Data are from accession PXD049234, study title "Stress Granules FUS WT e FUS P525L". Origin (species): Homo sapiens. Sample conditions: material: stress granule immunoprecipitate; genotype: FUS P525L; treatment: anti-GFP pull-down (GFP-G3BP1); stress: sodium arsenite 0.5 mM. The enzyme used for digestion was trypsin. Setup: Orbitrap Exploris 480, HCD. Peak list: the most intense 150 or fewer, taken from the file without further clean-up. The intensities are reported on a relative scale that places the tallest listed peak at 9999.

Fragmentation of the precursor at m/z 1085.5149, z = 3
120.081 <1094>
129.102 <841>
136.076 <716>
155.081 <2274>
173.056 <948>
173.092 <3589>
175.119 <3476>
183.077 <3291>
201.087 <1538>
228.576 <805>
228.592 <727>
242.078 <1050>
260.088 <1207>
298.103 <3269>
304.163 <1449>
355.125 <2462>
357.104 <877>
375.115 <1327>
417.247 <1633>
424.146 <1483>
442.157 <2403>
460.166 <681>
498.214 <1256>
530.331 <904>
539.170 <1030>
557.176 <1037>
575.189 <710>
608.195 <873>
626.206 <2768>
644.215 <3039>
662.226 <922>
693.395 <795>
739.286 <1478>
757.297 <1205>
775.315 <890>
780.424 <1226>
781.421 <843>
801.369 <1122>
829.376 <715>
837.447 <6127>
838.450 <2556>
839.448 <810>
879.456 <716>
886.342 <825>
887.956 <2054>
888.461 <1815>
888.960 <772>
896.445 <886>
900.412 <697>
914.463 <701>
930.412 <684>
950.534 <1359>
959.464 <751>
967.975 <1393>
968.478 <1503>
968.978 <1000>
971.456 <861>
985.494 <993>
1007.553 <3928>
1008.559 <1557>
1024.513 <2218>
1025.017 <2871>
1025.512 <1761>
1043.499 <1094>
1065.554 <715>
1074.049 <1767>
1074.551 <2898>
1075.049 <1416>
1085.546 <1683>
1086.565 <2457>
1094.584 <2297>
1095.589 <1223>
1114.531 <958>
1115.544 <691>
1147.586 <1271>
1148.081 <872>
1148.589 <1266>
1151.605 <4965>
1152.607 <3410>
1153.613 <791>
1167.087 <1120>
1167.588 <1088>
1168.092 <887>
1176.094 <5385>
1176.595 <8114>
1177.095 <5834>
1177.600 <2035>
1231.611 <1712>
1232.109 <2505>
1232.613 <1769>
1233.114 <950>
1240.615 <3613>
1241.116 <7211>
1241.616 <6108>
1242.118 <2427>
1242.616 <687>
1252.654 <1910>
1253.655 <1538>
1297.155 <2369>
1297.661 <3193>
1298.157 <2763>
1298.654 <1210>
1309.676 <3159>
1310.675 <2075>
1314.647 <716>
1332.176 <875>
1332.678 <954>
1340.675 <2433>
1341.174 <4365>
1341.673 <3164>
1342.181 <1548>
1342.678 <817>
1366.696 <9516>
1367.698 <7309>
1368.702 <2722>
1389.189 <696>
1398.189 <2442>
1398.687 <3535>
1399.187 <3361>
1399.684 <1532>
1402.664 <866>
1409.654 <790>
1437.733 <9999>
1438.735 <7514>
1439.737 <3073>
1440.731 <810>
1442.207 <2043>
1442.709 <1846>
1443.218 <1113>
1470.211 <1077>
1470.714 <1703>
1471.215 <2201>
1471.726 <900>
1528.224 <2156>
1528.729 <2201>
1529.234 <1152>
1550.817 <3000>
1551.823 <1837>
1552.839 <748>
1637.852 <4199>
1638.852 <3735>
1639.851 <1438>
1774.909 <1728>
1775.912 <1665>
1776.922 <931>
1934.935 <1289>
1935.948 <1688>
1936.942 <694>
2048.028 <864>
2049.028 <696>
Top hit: EADGSDSLEGFVLC(+57.02)HSIAGGTGSGLGSYLLER
Confidence: 99%
Modified residues: carbamidomethylation on C14; Formula: C138H216N38O51S; Error: +1.0 ppm; Matched intensity: 85%; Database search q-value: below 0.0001
Ions assigned: 175.119 y1; 304.163 y2; 417.247 y3; 530.331 y4; 693.395 y5; 780.424 y6; 837.447 y7; 950.534 y8; 1007.553 y9; 1094.584 y10; 1151.605 y11; 1252.654 y12; 1309.676 y13; 1366.696 y14; 1437.733 y15; 1550.817 y16; 1637.852 y17; 1774.909 y18; 887.956 y18++; 1934.935 y19; 967.975 y19++; 2048.028 y20; 1024.513 y20++; 1074.049 y21++; 1147.586 y22++; 1176.094 y23++; 1240.615 y24++; 1297.155 y25++; 1340.675 y26++; 1398.189 y27++; 1470.211 y29++; 201.087 b2; 460.166 b5; 575.189 b6; 662.226 b7; 775.315 b8; 959.464 y19-NH3++; 1167.087 y23-H2O++; 1231.611 y24-H2O++; 1389.189 y27-H2O++; 183.077 b2-H2O; 298.103 b3-H2O; 355.125 b4-H2O; 442.157 b5-H2O; 644.215 b7-H2O; 757.297 b8-H2O; 886.342 b9-H2O; 173.092 a2; 173.056 int DG; 242.078 int DGS-H2O; 260.088 int DGS; 375.115 int DGSD; 498.214 int LC(+57.02)HS; 120.081 F immonium; 136.076 Y immonium; 781.421 y6 isotope; 838.450 y7 isotope; 839.448 y7 2nd isotope; 888.461 y18++ isotope; 888.960 y18++ 2nd isotope; 968.478 y19++ isotope; 968.978 y19++ 2nd isotope; 1008.559 y9 isotope; 1025.017 y20++ isotope; 1025.512 y20++ 2nd isotope; 1074.551 y21++ isotope; 1075.049 y21++ 2nd isotope; 1095.589 y10 isotope; 1148.081 y22++ isotope; 1148.589 y22++ 2nd isotope; 1152.607 y11 isotope; 1153.613 y11 2nd isotope; 1167.588 y23-H2O++ isotope; 1168.092 y23-H2O++ 2nd isotope; 1176.595 y23++ isotope; 1177.095 y23++ 2nd isotope; 1177.600 y23++ 3rd isotope; 1232.109 y24-H2O++ isotope; 1232.613 y24-H2O++ 2nd isotope; 1233.114 y24-H2O++ 3rd isotope; 1241.116 y24++ isotope; 1241.616 y24++ 2nd isotope; 1242.118 y24++ 3rd isotope; 1253.655 y12 isotope; 1297.661 y25++ isotope; 1298.157 y25++ 2nd isotope; 1298.654 y25++ 3rd isotope; 1310.675 y13 isotope; 1341.174 y26++ isotope; 1341.673 y26++ 2nd isotope; 1342.181 y26++ 3rd isotope; 1367.698 y14 isotope; 1368.702 y14 2nd isotope; 1398.687 y27++ isotope; 1399.187 y27++ 2nd isotope; 1399.684 y27++ 3rd isotope; 1438.735 y15 isotope; 1439.737 y15 2nd isotope; 1440.731 y15 3rd isotope; 1470.714 y29++ isotope; 1471.215 y29++ 2nd isotope; 1471.726 y29++ 3rd isotope; 1551.823 y16 isotope; 1552.839 y16 2nd isotope; 1638.852 y17 isotope; 1639.851 y17 2nd isotope; 1775.912 y18 isotope; 1776.922 y18 2nd isotope; 1935.948 y19 isotope; 1936.942 y19 2nd isotope; 2049.028 y20 isotope